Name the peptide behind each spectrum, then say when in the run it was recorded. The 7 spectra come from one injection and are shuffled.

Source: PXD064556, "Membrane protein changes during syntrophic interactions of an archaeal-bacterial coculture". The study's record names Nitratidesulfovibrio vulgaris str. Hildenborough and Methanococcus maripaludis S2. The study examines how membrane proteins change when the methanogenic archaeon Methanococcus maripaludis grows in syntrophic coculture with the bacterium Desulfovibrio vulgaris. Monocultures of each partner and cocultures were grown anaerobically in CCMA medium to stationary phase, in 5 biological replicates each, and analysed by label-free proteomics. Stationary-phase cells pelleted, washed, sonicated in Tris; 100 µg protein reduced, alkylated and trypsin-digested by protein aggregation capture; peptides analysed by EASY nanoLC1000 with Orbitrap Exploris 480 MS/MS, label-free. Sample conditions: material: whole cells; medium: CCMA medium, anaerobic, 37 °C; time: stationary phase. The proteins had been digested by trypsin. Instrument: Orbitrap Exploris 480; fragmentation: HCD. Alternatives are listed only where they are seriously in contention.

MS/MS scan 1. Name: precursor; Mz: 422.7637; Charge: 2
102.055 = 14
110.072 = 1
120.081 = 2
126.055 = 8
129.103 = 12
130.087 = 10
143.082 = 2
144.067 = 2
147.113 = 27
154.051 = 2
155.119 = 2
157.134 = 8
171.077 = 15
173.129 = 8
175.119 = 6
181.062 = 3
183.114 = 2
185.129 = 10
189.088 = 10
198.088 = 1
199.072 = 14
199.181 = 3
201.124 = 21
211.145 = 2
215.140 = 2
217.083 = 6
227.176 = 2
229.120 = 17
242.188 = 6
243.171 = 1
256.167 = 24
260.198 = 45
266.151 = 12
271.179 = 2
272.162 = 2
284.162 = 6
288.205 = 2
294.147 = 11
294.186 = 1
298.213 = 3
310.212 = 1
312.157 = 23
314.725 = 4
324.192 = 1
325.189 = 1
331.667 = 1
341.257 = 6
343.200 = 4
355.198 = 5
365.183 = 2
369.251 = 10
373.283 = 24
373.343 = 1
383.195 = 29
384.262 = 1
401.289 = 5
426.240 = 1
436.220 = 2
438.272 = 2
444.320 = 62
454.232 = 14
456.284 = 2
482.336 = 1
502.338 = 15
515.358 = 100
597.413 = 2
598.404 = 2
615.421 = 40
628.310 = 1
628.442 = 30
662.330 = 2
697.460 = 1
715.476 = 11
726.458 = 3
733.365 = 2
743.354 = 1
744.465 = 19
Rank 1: ESLAAILK - secure, 99%
Assignments:
102.06  a_1
129.10  y_1-H2O
130.09  y_1-NH3
143.08  int(AA)
147.11  y_1
157.13  int(LA-CO)
173.13  int(SL-CO)
183.11  int(SL-H2O)
185.13  int(LA)
189.09  a_2
199.07  b_2-H2O
199.18  int(IL-CO)
201.12  int(SL)
217.08  b_2
227.18  int(IL)
242.19  y_2-H2O
243.17  y_2-NH3
256.17  int(LAA)
260.20  y_2
272.16  int(SLA)
298.21  int(AIL)
312.16  b_3-H2O
314.73  y_6²⁺
343.20  int(SLAA)
369.25  int(LAAI)
373.28  y_3
383.20  b_4-H2O
444.32  y_4
454.23  b_5-H2O
515.36  y_5
628.44  y_6
697.46  y_7-H2O
715.48  y_7
Retention time: 28.5 min

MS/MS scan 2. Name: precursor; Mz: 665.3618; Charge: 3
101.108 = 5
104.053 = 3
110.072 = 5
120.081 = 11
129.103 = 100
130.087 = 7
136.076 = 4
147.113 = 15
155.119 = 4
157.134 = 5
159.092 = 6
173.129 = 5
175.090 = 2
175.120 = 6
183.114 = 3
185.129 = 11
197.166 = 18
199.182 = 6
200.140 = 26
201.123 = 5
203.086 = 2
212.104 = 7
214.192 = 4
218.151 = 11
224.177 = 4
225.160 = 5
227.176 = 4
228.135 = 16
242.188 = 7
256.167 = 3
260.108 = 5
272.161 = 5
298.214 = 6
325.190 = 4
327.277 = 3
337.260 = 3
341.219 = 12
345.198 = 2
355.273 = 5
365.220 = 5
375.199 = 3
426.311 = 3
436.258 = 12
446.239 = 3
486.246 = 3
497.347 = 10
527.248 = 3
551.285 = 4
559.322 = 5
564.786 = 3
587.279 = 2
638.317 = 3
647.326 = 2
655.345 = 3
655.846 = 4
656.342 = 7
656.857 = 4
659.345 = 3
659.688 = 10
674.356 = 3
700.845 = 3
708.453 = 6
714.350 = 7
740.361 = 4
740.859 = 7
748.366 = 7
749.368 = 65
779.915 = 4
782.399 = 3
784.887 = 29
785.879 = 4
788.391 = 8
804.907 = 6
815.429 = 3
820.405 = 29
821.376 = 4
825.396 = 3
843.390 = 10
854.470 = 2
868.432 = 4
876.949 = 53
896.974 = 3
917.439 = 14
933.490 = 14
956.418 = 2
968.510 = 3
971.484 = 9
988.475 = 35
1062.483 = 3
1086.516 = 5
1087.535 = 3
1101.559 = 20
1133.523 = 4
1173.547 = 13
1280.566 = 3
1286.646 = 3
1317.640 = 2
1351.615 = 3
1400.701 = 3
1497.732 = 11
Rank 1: KIIAAPNLSDKEYDAFAK - secure, 99%
Assignments:
101.11  a_1
120.08  F immonium
129.10  y_1-H2O
130.09  y_1-NH3
136.08  Y immonium
147.11  y_1
157.13  int(IA-CO)
183.11  y_3²⁺
185.13  int(IA)
199.18  int(II-CO)
200.14  y_2-H2O
201.12  y_2-NH3
212.10  int(PN)
214.19  a_2
218.15  y_2
224.18  b_2-H2O
225.16  b_2-NH3
227.18  int(II)
242.19  b_2
256.17  int(IAA)
298.21  int(IIA)
325.19  int(PNL)
327.28  a_3
337.26  b_3-H2O
355.27  b_3
365.22  y_3
426.31  b_4
436.26  y_4
486.25  y_8²⁺
497.35  b_5
527.25  int(PNLSD)
551.29  y_5
587.28  y_10²⁺
659.69  parent-NH3³⁺
700.85  y_12²⁺
714.35  y_6
740.36  y_13-H2O²⁺
740.86  y_13-NH3²⁺
749.37  y_13²⁺
779.92  b_14²⁺
784.89  y_14²⁺
815.43  b_15²⁺
820.41  y_15²⁺
843.39  y_7
868.43  y_16-NH3²⁺
876.95  y_16²⁺
933.49  y_17²⁺
971.48  y_8
1086.52  y_9
1173.55  y_10
1497.73  y_13
Probable second peptide in the scan: NLLAENDLAAER, charge 2, m/z 664.85; its peaks: y_1 175.12, b_2 228.14, b_3 341.22, y_3 375.20, y_4 446.24, y_5 559.32, b_6 655.35, y_7 788.39, y_8 917.44, y_9 988.48, y_10 1101.56
Retention time: 24.8 min

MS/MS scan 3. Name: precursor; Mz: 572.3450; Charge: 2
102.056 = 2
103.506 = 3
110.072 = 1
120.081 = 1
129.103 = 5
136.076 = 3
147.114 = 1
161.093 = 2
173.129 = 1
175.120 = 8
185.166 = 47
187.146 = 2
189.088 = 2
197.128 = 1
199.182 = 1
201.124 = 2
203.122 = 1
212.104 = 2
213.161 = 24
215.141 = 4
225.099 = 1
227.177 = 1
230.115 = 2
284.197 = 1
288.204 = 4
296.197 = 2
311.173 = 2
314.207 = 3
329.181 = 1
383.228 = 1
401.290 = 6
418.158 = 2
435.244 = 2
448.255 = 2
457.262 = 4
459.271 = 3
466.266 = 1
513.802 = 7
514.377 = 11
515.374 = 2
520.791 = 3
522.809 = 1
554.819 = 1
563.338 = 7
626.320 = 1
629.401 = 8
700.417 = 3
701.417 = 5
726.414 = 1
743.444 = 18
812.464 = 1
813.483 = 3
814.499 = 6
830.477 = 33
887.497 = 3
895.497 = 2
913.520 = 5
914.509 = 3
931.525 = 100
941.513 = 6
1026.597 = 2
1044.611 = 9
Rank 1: VLTSNDLLIR - secure, 99%
Assignments:
161.09  int(TS-CO)
175.12  y_1
185.17  a_2
187.15  int(LT-CO)
189.09  int(TS)
197.13  int(LT-H2O)
199.18  int(LL-CO)
213.16  b_2
215.14  int(LT)
227.18  int(LL)
288.20  y_2
296.20  b_3-H2O
314.21  b_3
383.23  b_4-H2O
401.29  y_3
418.16  int(TSND)
457.26  y_8-H2O²⁺
466.27  y_8²⁺
513.80  y_9-H2O²⁺
514.38  y_4
522.81  y_9²⁺
563.34  parent-H2O²⁺
629.40  y_5
726.41  y_6-NH3
743.44  y_6
812.46  y_7-H2O
830.48  y_7
913.52  y_8-H2O
931.53  y_8
1026.60  y_9-H2O
1044.61  y_9
Probable second peptide in the scan: GATVIQLGNLR, charge 2, m/z 571.34; its peaks: b_3 230.12, b_4 329.18, y_4 459.27, y_6 700.42
Retention time: 27.9 min

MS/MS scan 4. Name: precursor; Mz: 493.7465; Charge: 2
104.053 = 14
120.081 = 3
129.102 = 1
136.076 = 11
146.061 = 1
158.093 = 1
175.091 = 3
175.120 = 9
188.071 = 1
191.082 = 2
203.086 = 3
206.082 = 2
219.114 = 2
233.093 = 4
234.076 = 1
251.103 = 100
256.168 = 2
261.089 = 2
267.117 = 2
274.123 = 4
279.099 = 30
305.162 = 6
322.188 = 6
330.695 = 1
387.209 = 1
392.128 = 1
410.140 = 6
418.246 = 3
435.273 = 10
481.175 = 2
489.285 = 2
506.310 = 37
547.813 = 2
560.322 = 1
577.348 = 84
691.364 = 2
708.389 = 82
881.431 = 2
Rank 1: DYMAALFR - secure, 99%
Assignments:
104.05  M immonium
120.08  F immonium
136.08  Y immonium
158.09  y_1-NH3
175.09  int(MA-CO)
175.12  y_1
203.09  int(MA)
251.10  a_2
256.17  int(AAL)
261.09  b_2-H2O
274.12  int(MAA)
279.10  b_2
305.16  y_2-NH3
322.19  y_2
387.21  int(MAAL)
392.13  b_3-H2O
410.14  b_3
418.25  y_3-NH3
435.27  y_3
481.18  b_4
489.29  y_4-NH3
506.31  y_4
560.32  y_5-NH3
577.35  y_5
691.36  y_6-NH3
708.39  y_6
Retention time: 35.8 min

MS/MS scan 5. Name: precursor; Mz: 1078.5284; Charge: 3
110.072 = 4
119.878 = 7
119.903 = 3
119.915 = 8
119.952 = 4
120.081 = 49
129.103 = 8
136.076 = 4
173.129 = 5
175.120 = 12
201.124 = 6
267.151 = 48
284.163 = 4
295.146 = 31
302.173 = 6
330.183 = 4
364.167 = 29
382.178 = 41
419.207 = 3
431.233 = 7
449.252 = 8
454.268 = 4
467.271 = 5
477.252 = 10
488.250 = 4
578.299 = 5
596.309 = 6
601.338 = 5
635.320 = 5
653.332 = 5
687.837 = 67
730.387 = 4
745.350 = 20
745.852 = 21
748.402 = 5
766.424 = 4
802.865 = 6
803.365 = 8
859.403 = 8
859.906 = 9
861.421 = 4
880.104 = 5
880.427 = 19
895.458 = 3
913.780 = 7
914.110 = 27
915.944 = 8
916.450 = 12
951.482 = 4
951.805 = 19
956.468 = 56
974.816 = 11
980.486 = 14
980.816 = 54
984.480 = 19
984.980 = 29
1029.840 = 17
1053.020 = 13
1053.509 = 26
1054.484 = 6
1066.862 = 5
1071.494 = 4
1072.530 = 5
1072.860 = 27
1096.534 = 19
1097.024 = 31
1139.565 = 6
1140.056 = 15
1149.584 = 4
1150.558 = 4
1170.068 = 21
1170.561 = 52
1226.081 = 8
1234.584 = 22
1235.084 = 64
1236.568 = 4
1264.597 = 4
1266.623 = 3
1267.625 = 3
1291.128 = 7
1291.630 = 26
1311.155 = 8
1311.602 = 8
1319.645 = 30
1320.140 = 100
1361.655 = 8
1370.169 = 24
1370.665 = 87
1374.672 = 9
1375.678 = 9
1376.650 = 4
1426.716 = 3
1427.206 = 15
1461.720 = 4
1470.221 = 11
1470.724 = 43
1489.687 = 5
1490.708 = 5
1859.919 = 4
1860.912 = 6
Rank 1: FFSLTGLEFSHHLIDDFRDPAYYTWR - secure, 99%
Assignments:
110.07  H immonium
120.08  F immonium
136.08  Y immonium
173.13  int(SL-CO)
175.12  y_1
201.12  int(SL)
267.15  a_2
284.16  int(SLT-H2O)
295.15  b_2
302.17  int(SLT)
364.17  b_3-H2O
382.18  b_3
419.21  int(DFR)
477.25  b_4-H2O
578.30  b_5-H2O
596.31  b_5
635.32  b_6-H2O
653.33  b_6
687.84  y_10²⁺
745.35  y_11²⁺
745.85  y_11²⁺ iso1
748.40  b_7-H2O
766.42  b_7
802.87  y_12²⁺
803.37  y_12²⁺ iso1
859.40  y_6
895.46  b_8
915.94  y_14²⁺
916.45  y_14²⁺ iso1
956.47  y_7
980.49  y_24³⁺
984.48  y_15²⁺
984.98  y_15²⁺ iso1
1053.02  y_16²⁺
1054.48  y_8-NH3
1071.49  y_8
1072.53  parent-H2O³⁺
1072.86  parent-NH3³⁺
1096.53  y_17²⁺
1139.57  b_19²⁺
1170.07  y_18²⁺
1170.56  y_18²⁺ iso1
1226.08  y_19-NH3²⁺
1234.58  y_19²⁺
1235.08  y_19²⁺ iso1
1266.62  b_11
1267.63  b_11 iso1
1291.13  y_20²⁺
1319.65  y_21²⁺
1361.66  y_22-NH3²⁺
1370.17  y_22²⁺
1374.67  y_10
1375.68  y_10 iso1
1426.72  y_23²⁺
1461.72  y_24-NH3²⁺
1470.22  y_24²⁺
1489.69  y_11
1859.92  b_16
1860.91  b_16 iso1
Retention time: 45.0 min

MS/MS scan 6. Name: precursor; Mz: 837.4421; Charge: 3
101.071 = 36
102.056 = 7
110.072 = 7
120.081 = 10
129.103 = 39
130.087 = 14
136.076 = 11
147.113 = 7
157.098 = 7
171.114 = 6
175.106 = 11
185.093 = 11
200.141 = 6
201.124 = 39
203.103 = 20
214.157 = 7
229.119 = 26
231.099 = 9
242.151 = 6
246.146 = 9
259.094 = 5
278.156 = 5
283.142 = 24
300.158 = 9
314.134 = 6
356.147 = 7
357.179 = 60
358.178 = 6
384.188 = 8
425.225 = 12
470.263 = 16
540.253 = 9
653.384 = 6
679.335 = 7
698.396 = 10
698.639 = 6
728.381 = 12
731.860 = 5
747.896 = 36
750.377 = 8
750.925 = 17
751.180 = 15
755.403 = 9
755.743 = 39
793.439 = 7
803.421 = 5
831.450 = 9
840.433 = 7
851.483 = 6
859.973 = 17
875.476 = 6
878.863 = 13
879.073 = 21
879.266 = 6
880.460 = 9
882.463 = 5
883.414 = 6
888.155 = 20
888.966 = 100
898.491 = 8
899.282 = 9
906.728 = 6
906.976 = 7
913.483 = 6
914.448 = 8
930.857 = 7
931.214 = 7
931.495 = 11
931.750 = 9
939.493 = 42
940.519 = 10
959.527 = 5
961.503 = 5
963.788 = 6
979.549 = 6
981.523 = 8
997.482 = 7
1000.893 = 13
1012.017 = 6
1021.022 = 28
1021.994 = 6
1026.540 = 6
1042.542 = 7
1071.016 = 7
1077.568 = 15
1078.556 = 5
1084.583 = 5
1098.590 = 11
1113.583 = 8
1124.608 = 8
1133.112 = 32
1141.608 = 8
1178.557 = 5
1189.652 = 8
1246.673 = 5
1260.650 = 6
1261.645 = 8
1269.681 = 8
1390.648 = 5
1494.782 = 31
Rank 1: DLQIYTPGQPQGAVKNFIDFMK - probable, 90%
Assignments:
101.07  Q immonium
120.08  F immonium
129.10  y_1-H2O
130.09  y_1-NH3
136.08  Y immonium
147.11  y_1
171.11  int(AV)
201.12  a_2
214.16  int(LQ-CO)
229.12  b_2
242.15  int(LQ)
278.16  y_2
283.14  int(PGQ)
357.18  b_3
384.19  int(TPGQ)
425.23  y_3
470.26  b_4
540.25  y_4
747.90  y_13²⁺
803.42  y_14-NH3²⁺
840.43  y_15²⁺
880.46  y_16-NH3²⁺
888.97  y_16²⁺
914.45  y_7
939.49  y_17²⁺
1012.02  y_18-H2O²⁺
1021.02  y_18²⁺
1042.54  y_8
1077.57  y_19²⁺
1113.58  b_10
1141.61  y_9
1269.68  y_11
1494.78  y_13
Retention time: 43.8 min

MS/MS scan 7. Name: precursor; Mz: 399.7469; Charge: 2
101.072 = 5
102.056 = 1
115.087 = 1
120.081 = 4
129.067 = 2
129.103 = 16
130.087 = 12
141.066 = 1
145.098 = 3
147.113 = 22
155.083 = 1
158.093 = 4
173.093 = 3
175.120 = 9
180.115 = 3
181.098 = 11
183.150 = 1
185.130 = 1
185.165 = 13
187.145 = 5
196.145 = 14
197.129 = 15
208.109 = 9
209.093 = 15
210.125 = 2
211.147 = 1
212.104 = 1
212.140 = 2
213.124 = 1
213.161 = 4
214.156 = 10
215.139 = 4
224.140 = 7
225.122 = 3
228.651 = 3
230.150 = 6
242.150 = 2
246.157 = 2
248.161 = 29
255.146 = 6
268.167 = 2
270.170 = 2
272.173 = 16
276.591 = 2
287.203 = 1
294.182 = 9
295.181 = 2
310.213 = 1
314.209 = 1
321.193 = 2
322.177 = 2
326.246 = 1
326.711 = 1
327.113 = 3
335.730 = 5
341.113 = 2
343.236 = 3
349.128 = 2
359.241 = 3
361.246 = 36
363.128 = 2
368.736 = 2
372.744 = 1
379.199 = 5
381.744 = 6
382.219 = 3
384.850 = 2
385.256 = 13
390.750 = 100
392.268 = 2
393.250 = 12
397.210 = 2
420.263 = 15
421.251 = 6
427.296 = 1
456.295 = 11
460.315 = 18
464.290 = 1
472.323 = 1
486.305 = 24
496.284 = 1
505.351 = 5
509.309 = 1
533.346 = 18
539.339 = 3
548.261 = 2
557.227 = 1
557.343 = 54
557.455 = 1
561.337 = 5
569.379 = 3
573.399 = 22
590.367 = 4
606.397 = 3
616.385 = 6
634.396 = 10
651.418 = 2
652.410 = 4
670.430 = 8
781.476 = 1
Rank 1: QLATLPR - secure, 99%
Assignments:
101.07  a_1
158.09  y_1-NH3
175.12  y_1
214.16  a_2
224.14  b_2-H2O
225.12  b_2-NH3
242.15  b_2
255.15  y_2-NH3
270.17  y_5-H2O²⁺
272.17  y_2
295.18  b_3-H2O
326.71  y_6-H2O²⁺
385.26  y_3
397.21  b_4-NH3
486.31  y_4
509.31  b_5-H2O
557.34  y_5
652.41  y_6-H2O
670.43  y_6
Retention time: 16.2 min